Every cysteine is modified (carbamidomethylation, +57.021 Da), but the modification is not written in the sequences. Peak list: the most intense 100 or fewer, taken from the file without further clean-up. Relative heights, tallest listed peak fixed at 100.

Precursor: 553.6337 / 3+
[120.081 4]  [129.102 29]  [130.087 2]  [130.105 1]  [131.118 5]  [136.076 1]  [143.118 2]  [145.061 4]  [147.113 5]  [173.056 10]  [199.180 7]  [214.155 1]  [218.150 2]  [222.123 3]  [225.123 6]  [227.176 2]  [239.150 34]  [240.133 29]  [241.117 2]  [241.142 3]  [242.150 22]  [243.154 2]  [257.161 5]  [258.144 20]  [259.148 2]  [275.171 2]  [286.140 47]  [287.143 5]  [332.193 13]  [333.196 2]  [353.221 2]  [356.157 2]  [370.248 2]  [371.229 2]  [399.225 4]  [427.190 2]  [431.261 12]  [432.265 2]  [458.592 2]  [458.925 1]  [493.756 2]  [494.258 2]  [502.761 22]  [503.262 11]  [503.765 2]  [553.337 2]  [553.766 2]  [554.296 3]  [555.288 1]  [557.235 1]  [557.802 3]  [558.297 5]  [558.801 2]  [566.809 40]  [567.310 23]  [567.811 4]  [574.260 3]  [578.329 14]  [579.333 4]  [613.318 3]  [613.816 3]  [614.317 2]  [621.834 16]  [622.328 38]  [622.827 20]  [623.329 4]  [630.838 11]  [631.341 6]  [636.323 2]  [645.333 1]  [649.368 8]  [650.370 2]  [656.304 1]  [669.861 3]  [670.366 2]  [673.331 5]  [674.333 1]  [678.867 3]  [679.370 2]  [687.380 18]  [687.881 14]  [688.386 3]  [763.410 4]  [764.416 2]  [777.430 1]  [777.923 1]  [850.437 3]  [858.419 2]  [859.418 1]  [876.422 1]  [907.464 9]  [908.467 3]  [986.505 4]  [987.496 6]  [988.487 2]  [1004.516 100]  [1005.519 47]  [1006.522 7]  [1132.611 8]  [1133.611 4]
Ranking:
1. DGLIQKPGSNAFVGGAK (confidence 99%)
PTMs: none | Elemental formula: C73H119N21O23 | Theoretical neutral mass: 1657.8788 Da | Precursor mass error: +0.3 ppm | Backbone bonds with an ion: 15 of 16
Identified fragments: 147.113 y1; 218.150 y2; 275.171 y3; 332.193 y4; 431.261 y5; 578.329 y6; 649.368 y7; 763.410 y8; 850.437 y9; 907.464 y10; 1004.516 y11; 502.761 y11^2; 1132.611 y12; 566.809 y12^2; 630.838 y13^2; 687.380 y14^2; 458.592 y14^3; 173.056 b2; 286.140 b3; 399.225 b4; 129.102 y1-18; 130.087 y1-17; 257.161 y3-18; 986.505 y11-18; 987.496 y11-17; 493.756 y11-18^2; 557.802 y12-18^2; 558.297 y12-17^2; 621.834 y13-18^2; 622.328 y13-17^2; 678.867 y14-17^2; 145.061 a2; 258.144 a3; 371.229 a4; 199.180 internal LI-28; 214.155 internal IQ-28; 227.176 internal LI; 242.150 internal IQ; 356.157 internal PGSN; 370.248 internal IQK; 574.260 internal PGSNAF; 120.081 Imm-F; 130.105 y1-18 M+1; 243.154 internal IQ M+1; 259.148 a3 M+1; 287.143 b3 M+1; 333.196 y4 M+1; 432.265 y5 M+1; 458.925 y14^3 M+1; 494.258 y11-18^2 M+1; 503.262 y11^2 M+1; 503.765 y11^2 M+2; 558.801 y12-17^2 M+1; 567.310 y12^2 M+1; 567.811 y12^2 M+2; 579.333 y6 M+1; 622.827 y13-17^2 M+1; 623.329 y13-17^2 M+2; 631.341 y13^2 M+1; 650.370 y7 M+1; 679.370 y14-17^2 M+1; 687.881 y14^2 M+1; 688.386 y14^2 M+2; 764.416 y8 M+1; 908.467 y10 M+1; 1005.519 y11 M+1; 1006.522 y11 M+2; 1133.611 y12 M+1

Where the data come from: Sample details: run type: standard. Precursors were fragmented using HCD. The sample consists of synthetic peptides.